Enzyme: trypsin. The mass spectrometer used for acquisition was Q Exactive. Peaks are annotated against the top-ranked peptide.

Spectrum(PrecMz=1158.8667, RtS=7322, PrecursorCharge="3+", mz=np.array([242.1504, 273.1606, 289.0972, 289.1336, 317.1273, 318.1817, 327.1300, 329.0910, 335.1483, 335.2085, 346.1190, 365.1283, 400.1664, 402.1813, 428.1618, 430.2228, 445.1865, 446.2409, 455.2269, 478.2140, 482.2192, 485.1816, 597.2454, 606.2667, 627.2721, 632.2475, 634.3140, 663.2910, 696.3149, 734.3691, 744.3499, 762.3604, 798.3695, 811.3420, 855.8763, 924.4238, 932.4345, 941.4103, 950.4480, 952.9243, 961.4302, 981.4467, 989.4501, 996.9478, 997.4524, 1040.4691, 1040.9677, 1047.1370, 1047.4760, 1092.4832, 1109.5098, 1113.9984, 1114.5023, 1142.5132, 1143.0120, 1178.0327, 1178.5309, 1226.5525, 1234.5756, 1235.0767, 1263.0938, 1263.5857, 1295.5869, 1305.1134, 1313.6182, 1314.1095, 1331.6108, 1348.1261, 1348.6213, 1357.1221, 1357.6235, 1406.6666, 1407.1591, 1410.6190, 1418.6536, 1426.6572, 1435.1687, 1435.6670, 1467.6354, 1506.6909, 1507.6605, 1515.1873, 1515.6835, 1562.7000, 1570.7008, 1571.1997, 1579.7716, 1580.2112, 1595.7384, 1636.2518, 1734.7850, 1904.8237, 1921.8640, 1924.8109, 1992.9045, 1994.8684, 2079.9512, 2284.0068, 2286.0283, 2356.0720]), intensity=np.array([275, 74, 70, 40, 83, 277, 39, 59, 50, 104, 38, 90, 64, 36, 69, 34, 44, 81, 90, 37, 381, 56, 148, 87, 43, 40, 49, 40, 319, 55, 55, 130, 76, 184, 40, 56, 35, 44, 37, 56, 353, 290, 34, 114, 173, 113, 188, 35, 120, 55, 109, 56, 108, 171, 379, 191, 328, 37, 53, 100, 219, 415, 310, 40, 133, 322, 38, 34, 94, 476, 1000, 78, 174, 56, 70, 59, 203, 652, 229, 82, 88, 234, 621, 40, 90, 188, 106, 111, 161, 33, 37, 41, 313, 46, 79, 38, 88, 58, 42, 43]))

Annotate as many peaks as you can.
* 335.1483 = y2
* 482.2192 = y3
* 597.2454 = y4
* 696.3149 = y5
* 811.3420 = y6
* 924.4238 = y7
* 981.4467 = y8
* 1109.5098 = y9
* 1295.5869 = y10
* 1410.6190 = y11
* 1467.6354 = y12
* 1595.7384 = y13
* 798.3695 = y13(2+)
* 855.8763 = y14(2+)
* 1921.8640 = y16
* 961.4302 = y16(2+)
* 1992.9045 = y17
* 996.9478 = y17(2+)
* 2079.9512 = y18
* 1040.4691 = y18(2+)
* 1113.9984 = y19(2+)
* 2284.0068 = y20
* 1142.5132 = y20(2+)
* 1178.0327 = y21(2+)
* 1234.5756 = y22(2+)
* 1263.0938 = y23(2+)
* 1313.6182 = y24(2+)
* 1357.1221 = y25(2+)
* 1406.6666 = y26(2+)
* 1435.1687 = y27(2+)
* 1515.1873 = y28(2+)
* 318.1817 = b3
* 446.2409 = b4
* 606.2667 = b5
* 663.2910 = b6
* 762.3604 = b7
* 950.4480 = b9
* 1092.4832 = y9-NH3
* 1904.8237 = y16-NH3
* 952.9243 = y16-NH3(2+)
* 1305.1134 = y24-NH3(2+)
* 1348.1261 = y25-H2O(2+)
* 1348.6213 = y25-NH3(2+)
* 1426.6572 = y27-NH3(2+)
* 1506.6909 = y28-NH3(2+)
* 744.3499 = b7-H2O
* 932.4345 = b9-H2O
* 989.4501 = b10-H2O
* 734.3691 = a7
* 242.1504 = LQ internal
* 289.0972 = QC[Carbamidomethyl] internal
* 317.1273 = C[Carbamidomethyl]GV internal
* 327.1300 = PND internal
* 346.1190 = QC[Carbamidomethyl]G internal
* 402.1813 = LQC[Carbamidomethyl] internal
* 445.1865 = QC[Carbamidomethyl]GV internal
* 455.2269 = PNDK internal
* 627.2721 = PNDKGD internal
* 997.4524 = y17(2+) iso1
* 1040.9677 = y18(2+) iso1
* 1114.5023 = y19(2+) iso1
* 1143.0120 = y20(2+) iso1
* 1178.5309 = y21(2+) iso1
* 1235.0767 = y22(2+) iso1
* 1263.5857 = y23(2+) iso1
* 1314.1095 = y24(2+) iso1
* 1357.6235 = y25(2+) iso1
* 1407.1591 = y26(2+) iso1
* 1435.6670 = y27(2+) iso1
* 1515.6835 = y28(2+) iso1

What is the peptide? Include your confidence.
GFLQC[Carbamidomethyl]GVSTGLAGFSAPNDKGDWQGLDVDFC[Carbamidomethyl]R, 99%

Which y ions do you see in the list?
y2, y3, y4, y5, y6, y7, y8, y9, y10, y11, y12, y13, y14, y16, y17, y18, y19, y20, y21, y22, y23, y24, y25, y26, y27 and y28.

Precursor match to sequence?
Since the calculated m/z is 1158.8662, the error works out to +0.4 ppm.

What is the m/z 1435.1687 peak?
m/z 1435.1687 is due to y27(2+), that is, the last 27 residues (GVSTGLAGFSAPNDKGDWQGLDVDFCR), charge 2+.